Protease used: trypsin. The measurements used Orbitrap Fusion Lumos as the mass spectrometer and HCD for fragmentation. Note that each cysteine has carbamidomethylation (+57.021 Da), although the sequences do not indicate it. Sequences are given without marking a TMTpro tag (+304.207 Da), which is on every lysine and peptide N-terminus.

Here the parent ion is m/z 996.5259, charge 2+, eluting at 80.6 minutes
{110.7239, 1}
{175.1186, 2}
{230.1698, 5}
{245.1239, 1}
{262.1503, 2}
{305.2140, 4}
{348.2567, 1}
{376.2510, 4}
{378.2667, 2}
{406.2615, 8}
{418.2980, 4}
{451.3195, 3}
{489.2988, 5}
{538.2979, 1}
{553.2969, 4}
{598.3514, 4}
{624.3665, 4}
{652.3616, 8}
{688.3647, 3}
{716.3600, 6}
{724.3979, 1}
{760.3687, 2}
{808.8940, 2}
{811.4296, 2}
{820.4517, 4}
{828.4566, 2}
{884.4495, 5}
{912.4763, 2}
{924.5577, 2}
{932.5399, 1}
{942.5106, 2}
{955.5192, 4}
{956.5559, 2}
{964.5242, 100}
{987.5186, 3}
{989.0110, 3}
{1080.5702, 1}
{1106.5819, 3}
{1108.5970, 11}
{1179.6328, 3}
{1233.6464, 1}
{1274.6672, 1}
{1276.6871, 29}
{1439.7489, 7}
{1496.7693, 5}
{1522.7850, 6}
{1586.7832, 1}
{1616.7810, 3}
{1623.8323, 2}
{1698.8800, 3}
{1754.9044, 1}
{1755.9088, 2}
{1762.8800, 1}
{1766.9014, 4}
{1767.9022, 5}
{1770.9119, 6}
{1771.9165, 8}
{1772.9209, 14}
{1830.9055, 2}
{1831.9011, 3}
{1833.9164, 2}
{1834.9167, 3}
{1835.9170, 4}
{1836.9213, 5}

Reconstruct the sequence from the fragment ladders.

The precursor at m/z 996.5259, charge 2+, has a neutral mass of 1991.037 Da.

y series | from C-terminus | start H2O + H+ (19.018):
y1 175.1186: +156.1008 = R
y2 262.1503: +87.0317 = S
y4 538.2979: +276.1476 = perhaps L/I + Y (order unknown)
y6 724.3979: +186.1000 = perhaps S + V (order unknown)
y7 811.4296: +87.0317 = S
y8 912.4763: +101.0467 = T
y10 1108.5970: +196.1207 = perhaps P + V (order unknown)
y11 1179.6328: +71.0358 = A
y12 1276.6871: +97.0543 = P
y13 1439.7489: +163.0618 = Y
y14 1586.7832: +147.0343 = M(+15.99)
Mass difference, last y ion to MH+: 405.26 = T with the terminal +304.21

In the b series, reading runs from the N-terminus and begins at a proton (1.007):
b1 406.2615: +405.2542 = T with the terminal +304.21
b2 553.2969: +147.0354 = M(+15.99)
b3 716.3600: +163.0631 = Y
b5 884.4495: +168.0895 = perhaps A + P (order unknown)
b7 1080.5702: +196.1207 = perhaps P + V (order unknown)

What the steps support is TM(ox)YPA{196.1207}TS{186.1000}{276.1476}SR; they leave the rest open.

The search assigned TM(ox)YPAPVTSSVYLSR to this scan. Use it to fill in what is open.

196.1207 = PV (calculated 196.121)
186.1000 = SV (calculated 186.100)
276.1476 = YL (calculated 276.147)
Whole peptide: calculated 1991.036 Da, measured 1991.037.

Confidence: high
Assigned peaks:
* 964.5242 = precursor-CH4SO^2
* 1276.6871 = y12
* 1108.5970 = y10
* 406.2615 = b1
* 652.3616 = b3-CH4SO
* 1439.7489 = y13
* 716.3600 = b3
* 1522.7850 = y14-CH4SO
* 884.4495 = b5
* 489.2988 = b2-CH4SO
* 820.4517 = b5-CH4SO
* 553.2969 = b2
* 305.2140 = tag ion
* 987.5186 = precursor-H2O^2
* 1179.6328 = y11
* 688.3647 = a3
* 811.4296 = y7
* 262.1503 = y2
* 912.4763 = y8
* 175.1186 = y1
* 378.2667 = a1
* 1586.7832 = y14
* 538.2979 = y4
* 1080.5702 = b7
* 245.1239 = y2-NH3
* 724.3979 = y6